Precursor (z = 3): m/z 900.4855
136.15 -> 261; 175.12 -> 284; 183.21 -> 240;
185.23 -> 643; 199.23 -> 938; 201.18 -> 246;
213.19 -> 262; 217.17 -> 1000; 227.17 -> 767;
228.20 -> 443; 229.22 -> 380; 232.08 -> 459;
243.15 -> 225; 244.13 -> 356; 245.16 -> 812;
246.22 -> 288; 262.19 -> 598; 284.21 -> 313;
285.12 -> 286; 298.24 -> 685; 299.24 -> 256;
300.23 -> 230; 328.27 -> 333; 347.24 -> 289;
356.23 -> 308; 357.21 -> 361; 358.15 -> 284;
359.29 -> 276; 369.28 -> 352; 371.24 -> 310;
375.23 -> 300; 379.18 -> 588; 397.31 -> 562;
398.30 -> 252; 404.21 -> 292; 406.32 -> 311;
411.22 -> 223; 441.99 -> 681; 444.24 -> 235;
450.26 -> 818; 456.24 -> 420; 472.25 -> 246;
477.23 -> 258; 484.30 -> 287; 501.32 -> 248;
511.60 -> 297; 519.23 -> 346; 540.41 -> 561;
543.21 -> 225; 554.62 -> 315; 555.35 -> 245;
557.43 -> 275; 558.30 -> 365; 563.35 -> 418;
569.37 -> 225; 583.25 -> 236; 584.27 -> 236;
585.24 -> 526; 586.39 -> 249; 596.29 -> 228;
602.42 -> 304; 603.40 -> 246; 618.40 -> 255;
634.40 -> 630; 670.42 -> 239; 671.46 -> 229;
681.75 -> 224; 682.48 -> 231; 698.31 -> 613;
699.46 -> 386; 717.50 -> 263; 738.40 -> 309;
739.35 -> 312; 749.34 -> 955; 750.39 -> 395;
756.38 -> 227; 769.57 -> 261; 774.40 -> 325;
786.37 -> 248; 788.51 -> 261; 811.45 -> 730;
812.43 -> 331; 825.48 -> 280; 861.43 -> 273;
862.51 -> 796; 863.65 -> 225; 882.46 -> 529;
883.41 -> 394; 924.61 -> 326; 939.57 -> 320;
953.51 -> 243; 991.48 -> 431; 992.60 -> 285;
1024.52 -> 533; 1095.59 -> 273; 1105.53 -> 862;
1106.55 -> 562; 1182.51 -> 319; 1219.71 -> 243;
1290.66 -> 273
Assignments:
175.12  y1
199.23  a2
227.17  b2
232.08  y2
375.23  y7^2
379.18  y3
450.26  y4
563.35  y5
634.40  y6
682.48  b6
698.31  b14^2
717.50  y14^2
749.34  y7
750.39  y7 isotope
811.45  b7
812.43  b7 isotope
862.51  y8
863.65  y8 isotope
924.61  b8
991.48  y9
992.60  y9 isotope
1105.53  y10
1106.55  y10 isotope
Candidate peptides:
  ILPMVQEILAASGASLNEIDALAFGR [0.99]
Monoisotopic mass: 2698.4364 Da; Precursor error: -0.6 ppm; Explained intensity: 32%; Bonds covered: 16 of 25; Observed mass: 2698.435 Da; Order not fixed by the main ion series: P3-Q6, L9-S12, G13-A14, S15-L16

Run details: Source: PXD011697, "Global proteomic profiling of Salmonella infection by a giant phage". The sample was obtained from Salmonella phage SPN3US. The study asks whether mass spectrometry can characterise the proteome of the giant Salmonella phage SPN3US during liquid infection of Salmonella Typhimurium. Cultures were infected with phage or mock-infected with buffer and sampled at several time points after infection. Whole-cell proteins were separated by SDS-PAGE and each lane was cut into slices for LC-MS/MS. Digested with trypsin. Instrument = Orbitrap Fusion Lumos. Low-resolution MS/MS; allow 0.5 m/z on fragment masses.